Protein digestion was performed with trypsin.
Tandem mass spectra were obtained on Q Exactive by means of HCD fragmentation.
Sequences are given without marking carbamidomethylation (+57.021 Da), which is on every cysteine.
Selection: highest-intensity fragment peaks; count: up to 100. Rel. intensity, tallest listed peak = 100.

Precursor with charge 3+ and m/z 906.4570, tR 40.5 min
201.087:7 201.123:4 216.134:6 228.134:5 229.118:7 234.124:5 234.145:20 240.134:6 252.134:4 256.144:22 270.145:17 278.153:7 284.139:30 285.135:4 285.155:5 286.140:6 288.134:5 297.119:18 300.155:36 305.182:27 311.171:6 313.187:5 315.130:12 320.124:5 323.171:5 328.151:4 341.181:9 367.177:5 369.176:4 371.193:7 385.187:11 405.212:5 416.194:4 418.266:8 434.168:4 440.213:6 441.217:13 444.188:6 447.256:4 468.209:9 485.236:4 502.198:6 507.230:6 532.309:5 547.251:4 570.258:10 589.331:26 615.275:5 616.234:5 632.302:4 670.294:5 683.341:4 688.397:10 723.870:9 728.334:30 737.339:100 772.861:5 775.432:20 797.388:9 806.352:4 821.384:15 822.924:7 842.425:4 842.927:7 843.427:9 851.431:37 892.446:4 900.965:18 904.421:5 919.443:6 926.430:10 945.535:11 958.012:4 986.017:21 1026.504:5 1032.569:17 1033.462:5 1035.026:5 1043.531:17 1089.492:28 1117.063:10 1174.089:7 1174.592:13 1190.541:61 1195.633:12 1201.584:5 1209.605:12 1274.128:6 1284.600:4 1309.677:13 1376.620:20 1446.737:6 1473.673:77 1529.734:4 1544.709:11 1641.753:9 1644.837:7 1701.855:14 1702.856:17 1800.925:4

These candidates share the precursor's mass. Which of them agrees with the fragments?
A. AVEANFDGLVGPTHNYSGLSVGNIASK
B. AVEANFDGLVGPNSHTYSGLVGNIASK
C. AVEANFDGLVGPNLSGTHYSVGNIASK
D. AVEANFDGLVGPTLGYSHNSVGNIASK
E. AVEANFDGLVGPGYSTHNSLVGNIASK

Best fit: A
Matched fragment ions of the b and y series: 29 for A, 24 for B, 24 for C, 25 for D and 22 for E.

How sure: 0.99
Peak annotations:
mz,ion
201.123,y4-NH3++
216.134,y2-H2O+
234.145,y2+
285.155,internal GNI
286.140,internal DGL
297.119,internal EAN-H2O
300.155,b3+
305.182,y3+
315.130,internal EAN
320.124,internal FDG
371.193,b4+
418.266,y4+
434.168,internal NFDG
468.209,b5-NH3+
485.236,b5+
532.309,y5+
589.331,y6+
615.275,b6-NH3+
632.302,b6+
688.397,y7+
723.870,y14++
775.432,y8+
822.924,y16++
842.425,y17-H2O++
842.927,y17-H2O++ iso1
843.427,y17-H2O++ iso2
851.431,y17++
892.446,y18-NH3++
900.965,y18++
945.535,y10+
986.017,y20++
1032.569,y11+
1035.026,y21-NH3++
1043.531,y21++
1117.063,y22++
1174.089,y23++
1174.592,y23++ iso1
1195.633,y12+
1209.605,y24++
1274.128,y25++
1309.677,y13+
1446.737,y14+
1644.837,y16+
1701.855,y17+
1702.856,y17+ iso1
1800.925,y18+